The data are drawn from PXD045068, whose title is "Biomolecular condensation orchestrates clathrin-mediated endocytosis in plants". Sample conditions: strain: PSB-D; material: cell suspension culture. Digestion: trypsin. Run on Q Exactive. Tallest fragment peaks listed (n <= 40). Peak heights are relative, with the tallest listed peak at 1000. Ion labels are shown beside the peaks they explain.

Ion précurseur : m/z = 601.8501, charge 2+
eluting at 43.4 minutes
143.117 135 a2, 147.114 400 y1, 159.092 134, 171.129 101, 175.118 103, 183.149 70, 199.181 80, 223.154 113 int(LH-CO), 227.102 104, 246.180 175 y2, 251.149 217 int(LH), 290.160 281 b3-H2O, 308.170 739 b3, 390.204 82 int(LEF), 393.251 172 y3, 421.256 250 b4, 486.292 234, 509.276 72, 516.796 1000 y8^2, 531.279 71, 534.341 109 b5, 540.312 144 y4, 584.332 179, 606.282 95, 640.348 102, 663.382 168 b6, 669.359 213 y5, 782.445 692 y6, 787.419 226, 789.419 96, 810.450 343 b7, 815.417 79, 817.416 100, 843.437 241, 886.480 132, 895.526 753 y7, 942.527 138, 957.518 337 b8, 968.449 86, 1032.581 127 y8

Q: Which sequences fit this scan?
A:
1) GLHLLEFFVK (prob. 0.99)

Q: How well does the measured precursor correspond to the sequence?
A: The theoretical m/z is 601.8502, which gives an error of -0.2 ppm.

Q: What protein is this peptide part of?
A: UspA domain-containing protein (AN1_LOCUS22238, A0A654G180), residues 85 to 94; number of other genes with the same peptide: 1.

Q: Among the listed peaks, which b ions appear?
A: b3, b4, b5, b6, b7 and b8.

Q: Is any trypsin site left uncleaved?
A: No.